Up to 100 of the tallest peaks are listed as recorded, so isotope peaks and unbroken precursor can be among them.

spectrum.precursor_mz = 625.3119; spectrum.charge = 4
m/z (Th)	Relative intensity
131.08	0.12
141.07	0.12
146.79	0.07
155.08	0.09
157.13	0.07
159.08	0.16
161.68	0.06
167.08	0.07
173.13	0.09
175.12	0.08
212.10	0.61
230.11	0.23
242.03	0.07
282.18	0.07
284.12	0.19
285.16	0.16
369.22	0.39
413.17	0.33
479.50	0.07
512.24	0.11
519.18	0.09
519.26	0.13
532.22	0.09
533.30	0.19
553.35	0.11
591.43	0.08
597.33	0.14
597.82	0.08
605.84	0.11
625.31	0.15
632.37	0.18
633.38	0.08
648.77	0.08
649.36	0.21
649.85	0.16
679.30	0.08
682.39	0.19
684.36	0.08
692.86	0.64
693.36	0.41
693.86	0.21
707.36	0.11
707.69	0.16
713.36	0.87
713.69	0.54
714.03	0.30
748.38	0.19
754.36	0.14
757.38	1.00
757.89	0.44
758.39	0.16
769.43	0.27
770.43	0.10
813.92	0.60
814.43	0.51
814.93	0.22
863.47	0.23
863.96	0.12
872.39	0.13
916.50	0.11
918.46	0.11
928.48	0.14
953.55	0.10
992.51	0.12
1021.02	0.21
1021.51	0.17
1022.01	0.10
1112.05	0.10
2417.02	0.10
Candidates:
1) GTAMPGEEVLESSQEALHVTERK: almost certain, 99%
Modified residues: none
Molecular formula: C104H172N30O39S
Theoretical neutral mass: 2497.2119 Da
Mass error: +2.6 ppm
Bonds covered: 15 of 22
Protein match: Gremlin-1 (Grem1, O70326)
Location: 65-87
Measured neutral mass: 2497.218 Da
Residues the ladder does not order: G1-T2, Q14-E15, A16-L17, T20-K23
Annotation: y4 533.30, y5 632.37, y6 769.43, y8 953.55, y10^2 605.84, y11^2 649.36, y12^2 692.86, y13^2 757.38, y14^2 813.92, y15^2 863.47, y17^2 992.51, y18^2 1021.02, y19^3 713.36, b2 159.08, b3 230.11, b9 872.39, y10-NH3^2 597.33, y12-NH3^2 684.36, y13-H2O^2 748.38, b2-H2O 141.07, b3-H2O 212.10, a2 131.08, precursor^4 625.31, PG internal 155.08, PGE internal 284.12, PGEE internal 413.17, PGEEV internal 512.24, y10-NH3^2 13C 597.82, y11^2 13C 649.85, y12^2 13C 693.36, y12^2 13C2 693.86, y19^3 13C 713.69, y19^3 13C2 714.03, y13^2 13C 757.89, y13^2 13C2 758.39, y6 13C 770.43, y14^2 13C 814.43, y14^2 13C2 814.93

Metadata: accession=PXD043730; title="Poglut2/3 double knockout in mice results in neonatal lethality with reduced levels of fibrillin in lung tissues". Species sampled: Mus musculus. The proteins underwent trypsin digestion. The spectra come from Q Exactive, and fragmentation was by HCD.